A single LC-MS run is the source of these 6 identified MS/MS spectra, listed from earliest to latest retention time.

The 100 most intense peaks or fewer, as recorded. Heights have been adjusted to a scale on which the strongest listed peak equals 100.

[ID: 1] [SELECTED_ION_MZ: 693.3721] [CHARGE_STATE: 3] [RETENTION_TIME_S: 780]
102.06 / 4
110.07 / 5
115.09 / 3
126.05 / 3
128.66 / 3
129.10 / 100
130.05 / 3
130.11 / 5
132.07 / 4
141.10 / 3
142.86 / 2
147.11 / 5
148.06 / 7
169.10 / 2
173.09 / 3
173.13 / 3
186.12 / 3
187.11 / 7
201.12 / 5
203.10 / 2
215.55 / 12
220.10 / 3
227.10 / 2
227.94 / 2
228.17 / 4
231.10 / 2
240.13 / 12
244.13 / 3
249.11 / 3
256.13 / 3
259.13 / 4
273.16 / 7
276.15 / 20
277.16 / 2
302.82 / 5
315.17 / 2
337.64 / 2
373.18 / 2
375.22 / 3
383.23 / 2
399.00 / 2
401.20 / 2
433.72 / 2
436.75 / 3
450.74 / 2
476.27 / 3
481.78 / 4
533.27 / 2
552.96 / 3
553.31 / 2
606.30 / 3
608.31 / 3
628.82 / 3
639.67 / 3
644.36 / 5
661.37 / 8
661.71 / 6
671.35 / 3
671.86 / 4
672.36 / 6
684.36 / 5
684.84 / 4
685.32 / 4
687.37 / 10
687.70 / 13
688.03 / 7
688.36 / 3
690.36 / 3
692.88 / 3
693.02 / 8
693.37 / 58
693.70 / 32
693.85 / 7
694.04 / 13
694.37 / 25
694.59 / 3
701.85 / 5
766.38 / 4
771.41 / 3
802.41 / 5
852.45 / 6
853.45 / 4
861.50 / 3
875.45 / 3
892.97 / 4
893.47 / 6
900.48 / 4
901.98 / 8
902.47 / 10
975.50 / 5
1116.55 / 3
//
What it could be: {"KEGGKATVETDTGKTVTVKE": "99%"}
Annotated peaks: 693.37 is precursor³⁺, 693.70 is precursor³⁺ isotope, 694.37 is precursor³⁺ 3rd isotope, 276.15 is y2, 694.04 is precursor³⁺ 2nd isotope, 687.70 is precursor-H2O³⁺ isotope, 240.13 is b2-H2O, 687.37 is precursor-H2O³⁺, 902.47 is y18-NH3²⁺, 901.98 is b18²⁺, 688.03 is precursor-H2O³⁺ 2nd isotope, 148.06 is y1, 893.47 is b18-NH3²⁺, 672.36 is b7, 852.45 is b17²⁺, 975.50 is y19²⁺, 892.97 is b18-H2O²⁺, 102.06 is imm. E, 259.13 is y2-NH3, 900.48 is b9, 481.78 is y9²⁺, 861.50 is y8, 130.05 is y1-H2O, 1116.55 is b11, 375.22 is y3, 476.27 is y4, 401.20 is int(ATVE), 553.31 is b6-H2O, 315.17 is b3, 277.16 is y2 isotope, 450.74 is b9²⁺

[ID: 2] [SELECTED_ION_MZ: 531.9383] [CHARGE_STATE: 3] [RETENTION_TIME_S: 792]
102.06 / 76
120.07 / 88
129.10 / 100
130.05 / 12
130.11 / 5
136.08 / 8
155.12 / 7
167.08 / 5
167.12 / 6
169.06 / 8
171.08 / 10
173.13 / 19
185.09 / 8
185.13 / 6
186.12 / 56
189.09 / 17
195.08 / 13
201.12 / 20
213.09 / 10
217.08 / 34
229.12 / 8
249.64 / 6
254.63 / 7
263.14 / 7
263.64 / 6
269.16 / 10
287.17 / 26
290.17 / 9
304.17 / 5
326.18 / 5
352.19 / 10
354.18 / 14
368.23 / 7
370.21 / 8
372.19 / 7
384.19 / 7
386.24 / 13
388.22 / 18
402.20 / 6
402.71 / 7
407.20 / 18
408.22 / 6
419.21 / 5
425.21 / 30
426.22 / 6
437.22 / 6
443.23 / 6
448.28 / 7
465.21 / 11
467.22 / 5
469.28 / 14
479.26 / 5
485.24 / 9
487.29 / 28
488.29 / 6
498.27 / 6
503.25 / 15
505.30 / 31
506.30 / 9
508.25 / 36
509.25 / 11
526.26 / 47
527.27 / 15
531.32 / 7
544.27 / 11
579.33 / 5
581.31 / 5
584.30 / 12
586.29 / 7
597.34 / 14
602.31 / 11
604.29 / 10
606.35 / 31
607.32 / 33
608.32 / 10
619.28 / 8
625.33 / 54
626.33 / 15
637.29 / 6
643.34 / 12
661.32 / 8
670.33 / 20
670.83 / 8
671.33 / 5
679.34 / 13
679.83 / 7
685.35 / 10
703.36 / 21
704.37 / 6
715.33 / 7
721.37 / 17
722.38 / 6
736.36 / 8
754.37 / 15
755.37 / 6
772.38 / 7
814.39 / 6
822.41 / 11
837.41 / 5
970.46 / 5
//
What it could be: {"EGGKATVETDTGKTVT": "99%"}
Annotated peaks: 120.07 is y1, 102.06 is a1, 186.12 is int(GK), 625.33 is b7-H2O, 526.26 is precursor-NH3³⁺, 217.08 is int(TD), 505.30 is y5, 606.35 is y6, 425.21 is b5-H2O, 487.29 is y5-H2O, 287.17 is int(TGK), 703.36 is y7-H2O, 201.12 is y2-H2O, 388.22 is int(TGKT), 721.37 is y7, 189.09 is int(TD-CO), 754.37 is b8-H2O, 626.33 is b7-H2O isotope, 354.18 is b4-H2O, 386.24 is int(GKTV), 679.34 is b14-H2O²⁺, 643.34 is b7, 822.41 is y8, 544.27 is b6, 269.16 is int(TGK-H2O), 506.30 is y5 isotope, 169.06 is b2-H2O, 229.12 is int(VE), 448.28 is y4, 402.71 is y8-H2O²⁺, 772.38 is b8, 679.83 is b14-H2O²⁺ isotope, 372.19 is b4, 437.22 is b9²⁺, 443.23 is b5, 722.38 is y7 isotope, 263.64 is b6-H2O²⁺, 704.37 is y7-H2O isotope, 488.29 is y5-H2O isotope, 426.22 is b5-H2O isotope, 402.20 is int(DTGK), 755.37 is b8-H2O isotope, 970.46 is b10-H2O, 467.22 is y9-H2O²⁺

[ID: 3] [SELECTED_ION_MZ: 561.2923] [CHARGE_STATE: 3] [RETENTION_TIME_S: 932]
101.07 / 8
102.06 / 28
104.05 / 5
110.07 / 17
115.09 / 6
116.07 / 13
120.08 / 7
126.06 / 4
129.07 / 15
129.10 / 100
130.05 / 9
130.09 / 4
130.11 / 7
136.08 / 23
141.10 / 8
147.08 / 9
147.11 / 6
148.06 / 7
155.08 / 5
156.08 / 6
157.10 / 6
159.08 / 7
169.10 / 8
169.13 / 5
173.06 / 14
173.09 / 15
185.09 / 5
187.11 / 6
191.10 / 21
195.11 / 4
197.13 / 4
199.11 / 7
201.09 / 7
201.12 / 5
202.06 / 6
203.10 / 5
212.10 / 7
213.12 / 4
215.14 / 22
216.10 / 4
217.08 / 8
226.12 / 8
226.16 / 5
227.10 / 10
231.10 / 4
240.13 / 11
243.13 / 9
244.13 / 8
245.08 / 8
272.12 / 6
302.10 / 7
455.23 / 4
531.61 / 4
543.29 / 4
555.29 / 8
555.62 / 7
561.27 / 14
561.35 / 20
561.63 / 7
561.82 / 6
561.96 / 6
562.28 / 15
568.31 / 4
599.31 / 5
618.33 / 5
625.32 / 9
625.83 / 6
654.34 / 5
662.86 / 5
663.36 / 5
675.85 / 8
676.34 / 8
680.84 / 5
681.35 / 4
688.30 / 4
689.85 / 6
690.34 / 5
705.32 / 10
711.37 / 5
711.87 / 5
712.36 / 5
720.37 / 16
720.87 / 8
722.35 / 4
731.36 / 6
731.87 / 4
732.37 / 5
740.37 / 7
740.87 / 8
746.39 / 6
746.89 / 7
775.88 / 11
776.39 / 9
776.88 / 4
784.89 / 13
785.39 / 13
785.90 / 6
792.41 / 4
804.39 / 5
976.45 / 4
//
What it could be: {"IEDKADRKKMFETA": "99%"}
Annotated peaks: 102.06 is imm. E, 215.14 is a2, 191.10 is y2, 720.37 is y12²⁺, 173.09 is y2-H2O, 785.39 is y13²⁺ isotope, 784.89 is y13²⁺, 775.88 is y13-H2O²⁺, 243.13 is b2, 720.87 is y12²⁺ isotope, 746.89 is b12²⁺ isotope, 120.08 is imm. F, 785.90 is y13²⁺ 2nd isotope, 746.39 is b12²⁺, 663.36 is y11²⁺ isotope, 711.37 is y12-H2O²⁺, 662.86 is y11²⁺, 654.34 is y11-NH3²⁺, 712.36 is y12-H2O²⁺ 2nd isotope, 711.87 is y12-H2O²⁺ isotope, 104.05 is imm. M

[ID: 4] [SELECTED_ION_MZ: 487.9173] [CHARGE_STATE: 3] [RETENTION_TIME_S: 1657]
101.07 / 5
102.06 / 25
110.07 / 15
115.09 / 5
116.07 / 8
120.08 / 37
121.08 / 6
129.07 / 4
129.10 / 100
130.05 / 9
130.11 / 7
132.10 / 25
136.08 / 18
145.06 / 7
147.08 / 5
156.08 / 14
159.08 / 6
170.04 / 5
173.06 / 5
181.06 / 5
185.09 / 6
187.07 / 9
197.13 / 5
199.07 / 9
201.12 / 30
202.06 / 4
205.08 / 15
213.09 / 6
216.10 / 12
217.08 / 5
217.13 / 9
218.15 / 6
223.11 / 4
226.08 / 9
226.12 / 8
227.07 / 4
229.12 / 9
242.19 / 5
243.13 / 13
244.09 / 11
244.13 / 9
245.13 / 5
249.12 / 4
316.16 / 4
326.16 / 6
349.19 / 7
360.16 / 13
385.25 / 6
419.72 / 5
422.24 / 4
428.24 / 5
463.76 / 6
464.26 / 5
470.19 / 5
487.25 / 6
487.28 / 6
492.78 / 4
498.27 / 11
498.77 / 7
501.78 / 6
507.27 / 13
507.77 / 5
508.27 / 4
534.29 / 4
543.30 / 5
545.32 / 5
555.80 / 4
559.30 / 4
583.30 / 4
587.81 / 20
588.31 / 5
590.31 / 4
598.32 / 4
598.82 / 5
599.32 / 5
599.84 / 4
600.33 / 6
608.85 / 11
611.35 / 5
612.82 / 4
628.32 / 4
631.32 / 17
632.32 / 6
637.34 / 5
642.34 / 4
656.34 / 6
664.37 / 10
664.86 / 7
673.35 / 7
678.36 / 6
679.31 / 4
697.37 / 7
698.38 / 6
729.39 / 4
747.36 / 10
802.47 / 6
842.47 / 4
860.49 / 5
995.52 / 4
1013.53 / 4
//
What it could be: {"KERIEAQASPFDA": "90%"}
Annotated peaks: 120.08 is imm. F, 102.06 is imm. E, 205.08 is y2, 507.27 is b9²⁺, 498.27 is b9-H2O²⁺, 187.07 is y2-H2O, 498.77 is b9-H2O²⁺ isotope, 121.08 is imm. F isotope, 463.76 is b8²⁺, 507.77 is b9²⁺ isotope, 101.07 is imm. Q, 419.72 is b7-NH3²⁺, 464.26 is b8²⁺ isotope, 428.24 is b7²⁺, 1013.53 is b9, 555.80 is b10²⁺, 995.52 is b9-H2O

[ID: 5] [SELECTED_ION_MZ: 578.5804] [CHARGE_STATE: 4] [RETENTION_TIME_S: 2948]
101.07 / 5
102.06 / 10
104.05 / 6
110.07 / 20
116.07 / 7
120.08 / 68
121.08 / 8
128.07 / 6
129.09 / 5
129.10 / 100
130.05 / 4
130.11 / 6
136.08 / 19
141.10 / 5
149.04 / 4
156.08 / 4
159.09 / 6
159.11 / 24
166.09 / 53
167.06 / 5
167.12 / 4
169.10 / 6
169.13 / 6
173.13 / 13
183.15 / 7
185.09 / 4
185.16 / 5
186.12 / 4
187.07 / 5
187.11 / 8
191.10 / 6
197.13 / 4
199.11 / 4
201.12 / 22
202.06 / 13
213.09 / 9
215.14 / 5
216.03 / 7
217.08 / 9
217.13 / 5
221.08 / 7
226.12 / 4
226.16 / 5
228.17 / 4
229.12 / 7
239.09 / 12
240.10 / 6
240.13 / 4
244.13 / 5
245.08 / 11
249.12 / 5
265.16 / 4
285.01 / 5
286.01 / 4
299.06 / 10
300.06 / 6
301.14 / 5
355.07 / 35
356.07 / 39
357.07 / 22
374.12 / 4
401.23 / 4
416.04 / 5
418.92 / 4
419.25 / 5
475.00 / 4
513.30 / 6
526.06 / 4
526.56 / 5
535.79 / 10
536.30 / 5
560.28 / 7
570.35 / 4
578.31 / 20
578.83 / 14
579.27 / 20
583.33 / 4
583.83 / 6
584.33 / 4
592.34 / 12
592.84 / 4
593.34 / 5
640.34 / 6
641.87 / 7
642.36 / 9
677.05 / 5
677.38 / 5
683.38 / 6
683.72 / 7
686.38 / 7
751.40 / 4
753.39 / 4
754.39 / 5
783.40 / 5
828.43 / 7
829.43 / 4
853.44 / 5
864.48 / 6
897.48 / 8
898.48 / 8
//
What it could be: {"KGEVKVEGDKLVIDGHKITVF": "90%"}
Annotated peaks: 120.08 is imm. F, 166.09 is y1, 110.07 is imm. H, 592.34 is b11²⁺, 102.06 is imm. E, 535.79 is b10²⁺, 121.08 is imm. F isotope, 641.87 is b12²⁺, 583.83 is b11-NH3²⁺, 169.10 is b2-NH3, 265.16 is y2, 401.23 is y7²⁺, 199.11 is b4-NH3²⁺, 584.33 is b11-NH3²⁺ isotope, 186.12 is b2, 583.33 is b11-H2O²⁺

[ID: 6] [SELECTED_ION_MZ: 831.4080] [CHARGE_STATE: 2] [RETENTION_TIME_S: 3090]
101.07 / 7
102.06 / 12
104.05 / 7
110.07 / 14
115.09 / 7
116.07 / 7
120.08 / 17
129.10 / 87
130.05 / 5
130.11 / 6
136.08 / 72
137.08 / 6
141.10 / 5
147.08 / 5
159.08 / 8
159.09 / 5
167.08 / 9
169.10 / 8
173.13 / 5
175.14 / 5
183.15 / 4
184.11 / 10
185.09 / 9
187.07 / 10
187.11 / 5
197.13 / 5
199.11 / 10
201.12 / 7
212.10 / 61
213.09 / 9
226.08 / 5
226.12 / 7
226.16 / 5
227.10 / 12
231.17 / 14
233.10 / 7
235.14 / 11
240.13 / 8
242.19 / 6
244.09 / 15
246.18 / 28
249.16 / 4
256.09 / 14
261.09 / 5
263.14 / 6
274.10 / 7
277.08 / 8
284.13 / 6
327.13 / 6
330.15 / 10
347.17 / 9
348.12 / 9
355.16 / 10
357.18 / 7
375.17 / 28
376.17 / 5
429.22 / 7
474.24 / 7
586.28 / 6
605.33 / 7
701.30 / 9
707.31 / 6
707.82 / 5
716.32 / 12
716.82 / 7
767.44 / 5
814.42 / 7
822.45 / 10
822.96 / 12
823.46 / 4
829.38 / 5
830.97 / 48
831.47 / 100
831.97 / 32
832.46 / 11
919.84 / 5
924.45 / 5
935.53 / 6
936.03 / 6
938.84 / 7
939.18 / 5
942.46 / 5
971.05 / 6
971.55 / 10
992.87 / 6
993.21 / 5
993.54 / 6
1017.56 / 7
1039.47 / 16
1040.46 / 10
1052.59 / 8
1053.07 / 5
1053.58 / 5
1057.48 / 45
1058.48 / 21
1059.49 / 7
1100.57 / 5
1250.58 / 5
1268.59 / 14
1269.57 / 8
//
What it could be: {"ENLKGGDDLDPNYVL": "99%"}
Annotated peaks: 136.08 is imm. Y, 1057.48 is b10, 375.17 is int(PNY), 1058.48 is b10 isotope, 1039.47 is b10-H2O, 244.09 is b2, 231.17 is y2, 1268.59 is b12, 102.06 is a1, 716.32 is b13²⁺, 1040.46 is b10-H2O isotope, 357.18 is b3, 1059.49 is b10 2nd isotope, 605.33 is y5, 474.24 is int(PNYV), 716.82 is b13²⁺ isotope, 707.31 is b13-H2O²⁺, 327.13 is int(DPN), 137.08 is imm. Y isotope, 942.46 is b9, 226.08 is b2-H2O, 1250.58 is b12-H2O, 924.45 is b9-H2O, 376.17 is int(PNY) isotope, 829.38 is b8, 707.82 is b13-H2O²⁺ isotope

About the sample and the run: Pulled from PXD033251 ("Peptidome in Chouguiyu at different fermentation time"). The sample is from Siniperca chuatsi. Experimental condition: material: fermented fish (Chouguiyu); treatment: spontaneous fermentation; time: 8 days fermentation; extract: peptide extract (0.01 M HCl, ethanol deproteinised). No digest: the peptides were measured without adding a protease. Measured on Q Exactive HF (HCD).